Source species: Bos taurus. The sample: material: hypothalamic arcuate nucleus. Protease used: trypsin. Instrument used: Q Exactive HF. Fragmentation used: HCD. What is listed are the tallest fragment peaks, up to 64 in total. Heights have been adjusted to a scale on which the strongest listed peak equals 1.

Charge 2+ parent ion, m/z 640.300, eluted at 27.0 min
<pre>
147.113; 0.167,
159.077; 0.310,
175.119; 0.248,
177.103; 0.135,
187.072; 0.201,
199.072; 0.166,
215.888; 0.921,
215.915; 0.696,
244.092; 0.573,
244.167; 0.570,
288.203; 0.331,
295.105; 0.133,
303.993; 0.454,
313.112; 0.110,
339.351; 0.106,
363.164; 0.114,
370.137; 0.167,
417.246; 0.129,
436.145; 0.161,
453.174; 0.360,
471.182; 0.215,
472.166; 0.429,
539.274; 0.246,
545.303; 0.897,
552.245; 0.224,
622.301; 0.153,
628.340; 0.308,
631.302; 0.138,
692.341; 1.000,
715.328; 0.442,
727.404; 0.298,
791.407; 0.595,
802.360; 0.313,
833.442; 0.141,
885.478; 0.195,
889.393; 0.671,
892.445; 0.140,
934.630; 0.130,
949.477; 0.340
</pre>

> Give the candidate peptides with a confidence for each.
ESNGTVM[Oxidation]GAELR, secure, 99%

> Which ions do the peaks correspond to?
m/z 175.119: y1
m/z 288.203: y2
m/z 417.246: y3
m/z 545.303: y5
m/z 692.341: y6
m/z 791.407: y7
m/z 949.477: y9
m/z 628.340: y6-64
m/z 727.404: y7-64
m/z 885.478: y9-64
m/z 199.072: b2-18
m/z 313.112: b3-18
m/z 370.137: b4-18
m/z 471.182: b5-18
m/z 472.166: b5-17
Apparently also in the isolation window: DAGFSSPDGSDPK/2 at m/z 640.28, with y1 147.113, b2 187.072, b3 244.092, y2 244.167, y7 715.328, y8 802.360, y9 889.393